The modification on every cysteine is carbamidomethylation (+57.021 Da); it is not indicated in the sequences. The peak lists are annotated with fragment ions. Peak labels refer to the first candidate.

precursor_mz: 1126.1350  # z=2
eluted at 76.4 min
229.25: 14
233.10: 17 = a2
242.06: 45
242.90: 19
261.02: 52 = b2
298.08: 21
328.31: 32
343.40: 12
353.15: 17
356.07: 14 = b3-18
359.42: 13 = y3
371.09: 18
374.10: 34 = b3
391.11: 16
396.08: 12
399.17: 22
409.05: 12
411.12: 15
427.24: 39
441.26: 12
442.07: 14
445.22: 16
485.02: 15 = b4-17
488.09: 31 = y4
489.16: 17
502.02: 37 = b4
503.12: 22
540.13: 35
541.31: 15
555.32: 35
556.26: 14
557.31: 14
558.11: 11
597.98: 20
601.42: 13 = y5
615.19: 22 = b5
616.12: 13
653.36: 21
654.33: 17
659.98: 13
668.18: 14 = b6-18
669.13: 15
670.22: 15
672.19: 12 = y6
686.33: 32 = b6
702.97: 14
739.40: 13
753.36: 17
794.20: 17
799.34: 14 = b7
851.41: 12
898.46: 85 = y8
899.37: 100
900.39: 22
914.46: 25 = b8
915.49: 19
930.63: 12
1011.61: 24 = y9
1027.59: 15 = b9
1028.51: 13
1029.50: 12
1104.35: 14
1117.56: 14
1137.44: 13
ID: MELQLALDLVNIPEAIELVK
Match probability: 99%
Close rivals: none in contention
Precursor mass error: +0.4 ppm | Explained intensity: 34% | Cleavages seen: 14 of 19 | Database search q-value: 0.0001 | Residues the ladder does not order: M1-E2, V10-N11, P13-E14, L18-K20

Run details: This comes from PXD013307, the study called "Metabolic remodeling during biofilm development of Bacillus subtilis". The biological source of the sample is Bacillus subtilis subsp. subtilis NCIB 3610 = ATCC 6051 = DSM 10. Recorded for this sample: strain: NCIB 3610; material: pellicle biofilm cells; time: 32 h. The digestion used trypsin. Note that fragmentation was by HCD. Fragment tolerance: 0.5 m/z.